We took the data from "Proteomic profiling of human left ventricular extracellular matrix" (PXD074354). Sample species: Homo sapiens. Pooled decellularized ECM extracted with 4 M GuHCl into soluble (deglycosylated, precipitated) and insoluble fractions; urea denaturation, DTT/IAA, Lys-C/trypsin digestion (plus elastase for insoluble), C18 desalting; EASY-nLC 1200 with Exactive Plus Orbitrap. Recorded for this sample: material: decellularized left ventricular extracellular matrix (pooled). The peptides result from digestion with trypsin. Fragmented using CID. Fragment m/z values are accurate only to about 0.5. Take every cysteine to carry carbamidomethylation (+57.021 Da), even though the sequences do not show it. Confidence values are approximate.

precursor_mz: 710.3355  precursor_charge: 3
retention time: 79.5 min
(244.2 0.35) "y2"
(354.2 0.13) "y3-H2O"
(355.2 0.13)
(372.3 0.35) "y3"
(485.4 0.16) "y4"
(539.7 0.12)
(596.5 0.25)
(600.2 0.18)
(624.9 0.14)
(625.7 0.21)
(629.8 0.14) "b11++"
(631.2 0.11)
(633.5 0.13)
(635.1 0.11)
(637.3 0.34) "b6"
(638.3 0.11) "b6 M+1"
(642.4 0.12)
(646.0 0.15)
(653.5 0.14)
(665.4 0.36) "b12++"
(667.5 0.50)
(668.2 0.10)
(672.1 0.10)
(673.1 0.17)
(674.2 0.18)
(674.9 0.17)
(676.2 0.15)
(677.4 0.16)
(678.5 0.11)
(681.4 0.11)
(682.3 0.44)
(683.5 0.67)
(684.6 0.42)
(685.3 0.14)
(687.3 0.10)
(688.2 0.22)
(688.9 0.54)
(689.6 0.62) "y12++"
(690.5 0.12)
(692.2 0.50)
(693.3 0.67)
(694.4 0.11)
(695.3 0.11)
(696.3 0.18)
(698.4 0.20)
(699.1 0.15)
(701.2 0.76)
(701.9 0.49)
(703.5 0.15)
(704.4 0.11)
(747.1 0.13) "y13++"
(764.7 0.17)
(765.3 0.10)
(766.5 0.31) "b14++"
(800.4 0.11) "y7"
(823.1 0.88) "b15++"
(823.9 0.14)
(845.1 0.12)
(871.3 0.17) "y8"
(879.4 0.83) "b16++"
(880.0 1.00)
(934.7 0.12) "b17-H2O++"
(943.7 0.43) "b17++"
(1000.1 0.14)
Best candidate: M(+15.99)FTAGIDLM(+15.99)DMASDILQPK
How sure: possible
Close rivals: M(+15.99)FTAGIDLMDM(+15.99)ASDILQPK (possible)
The doubt is over which residue is modified.
Protein match: Delta(3,5)-Delta(2,4)-dienoyl-CoA isomerase, mitochondrial (ECH1, Q13011)
Position in protein: 113-131
Organism: Homo sapiens
Neutral mass: 2127.985 Da